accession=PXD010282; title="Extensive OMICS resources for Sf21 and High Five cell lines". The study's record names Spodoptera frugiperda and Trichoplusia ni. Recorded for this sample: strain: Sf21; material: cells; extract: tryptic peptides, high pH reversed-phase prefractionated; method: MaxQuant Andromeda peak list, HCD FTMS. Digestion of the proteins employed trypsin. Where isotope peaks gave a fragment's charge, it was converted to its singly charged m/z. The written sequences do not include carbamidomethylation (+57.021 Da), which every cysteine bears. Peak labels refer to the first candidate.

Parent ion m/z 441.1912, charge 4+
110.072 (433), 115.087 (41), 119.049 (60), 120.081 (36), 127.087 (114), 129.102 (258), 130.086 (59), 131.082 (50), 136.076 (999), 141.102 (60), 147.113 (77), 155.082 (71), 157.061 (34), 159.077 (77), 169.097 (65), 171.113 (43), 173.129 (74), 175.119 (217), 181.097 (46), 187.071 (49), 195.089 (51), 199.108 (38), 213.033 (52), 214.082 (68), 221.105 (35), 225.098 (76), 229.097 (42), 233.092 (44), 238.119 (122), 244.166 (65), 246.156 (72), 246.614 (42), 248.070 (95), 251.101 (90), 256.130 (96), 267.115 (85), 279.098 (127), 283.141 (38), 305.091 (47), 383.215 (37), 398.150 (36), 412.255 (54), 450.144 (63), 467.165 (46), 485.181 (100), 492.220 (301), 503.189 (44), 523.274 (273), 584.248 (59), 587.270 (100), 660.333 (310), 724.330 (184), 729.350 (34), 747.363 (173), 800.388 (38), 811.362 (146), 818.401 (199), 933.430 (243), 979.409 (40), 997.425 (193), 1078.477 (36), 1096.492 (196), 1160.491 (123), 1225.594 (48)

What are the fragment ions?
136.076 (imm(Y)) | 110.072 (imm(H)) | 660.333 (y6-CH4SO) | 523.274 (y5-CH4SO) | 933.430 (y9-CH4SO) | 175.119 (y1) | 818.401 (y8-CH4SO) | 1096.492 (y10-CH4SO) | 997.425 (y9) | 724.330 (y6) | 747.363 (y7-CH4SO) | 811.362 (y7) | 279.098 (internal YD) | 1160.491 (y10) | 238.119 (internal GPT-H2O) | 127.087 (internal GP-CO) | 485.181 (b5-H2O) | 587.270 (y5) | 256.130 (internal GPT) | 248.070 (b2) | 251.101 (internal YD-CO) | 159.077 (internal AS) | 225.098 (internal SH) | 246.156 (y2) | 155.082 (internal GP) | 584.248 (b6-H2O) | 195.089 (internal GH) | 131.082 (internal AS-CO) | 187.071 (internal DA) | 305.091 (b3) | 181.097 (internal PT-H2O) | 503.189 (b5) | 171.113 (internal PT-CO) | 979.409 (y9-H2O) | 199.108 (internal PT) | 383.215 (y3)

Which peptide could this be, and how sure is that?
SCGPTVYDASHM(+15.99)GHAR 0.99